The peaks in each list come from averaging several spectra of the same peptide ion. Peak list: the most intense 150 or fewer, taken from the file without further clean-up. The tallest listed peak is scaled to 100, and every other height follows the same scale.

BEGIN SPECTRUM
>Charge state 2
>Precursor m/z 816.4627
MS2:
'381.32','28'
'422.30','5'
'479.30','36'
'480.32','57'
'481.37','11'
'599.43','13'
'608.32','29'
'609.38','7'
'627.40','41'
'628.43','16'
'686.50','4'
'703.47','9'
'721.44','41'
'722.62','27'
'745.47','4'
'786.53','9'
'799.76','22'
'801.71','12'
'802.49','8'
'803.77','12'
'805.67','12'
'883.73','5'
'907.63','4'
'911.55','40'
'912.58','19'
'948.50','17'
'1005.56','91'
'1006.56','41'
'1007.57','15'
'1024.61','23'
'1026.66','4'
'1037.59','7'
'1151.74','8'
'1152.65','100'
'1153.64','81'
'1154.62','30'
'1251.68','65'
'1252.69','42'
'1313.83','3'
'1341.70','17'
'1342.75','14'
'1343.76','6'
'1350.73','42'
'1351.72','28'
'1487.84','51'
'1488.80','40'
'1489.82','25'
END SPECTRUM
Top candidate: [iTRAQ4plex]-HVVFGQVIEGMK[iTRAQ4plex]
How sure: 0.99
Modifications: an iTRAQ 4-plex tag on the N-terminus and an iTRAQ 4-plex tag on K12
Formula: C69[13C]6H122N18[15N]2O18S
Calculated mass: 1630.9109 Da
Matched intensity: 68%
Bonds covered: 10 of 11
Protein match: Peptidyl-prolyl cis-trans isomerase CYP20-3, chloroplastic (CYP20-3, P34791)
Protein positions: 217-228
Residues the ladder does not order: Q6-V7
Assigned peaks: b2 (381.32), y2 (422.30), y3 (479.30), b3 (480.32), b3 isotope (481.37), a4 (599.43), y4 (608.32), b4 (627.40), b4 isotope (628.43), y5-H2O (703.47), y5 (721.44), b7 (911.55), b7 isotope (912.58), y7 (948.50), y8 (1005.56), y8 isotope (1006.56), b8 (1024.61), y9 (1152.65), y10 (1251.68), y10 isotope (1252.69), a11 (1313.83), b11 (1341.70), b11 isotope (1342.75), y11 (1350.73), y11 isotope (1351.72)

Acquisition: This one is from Arabidopsis thaliana. Fragmentation by CID. Fragments were measured at unit resolution, so match them within 0.5 m/z.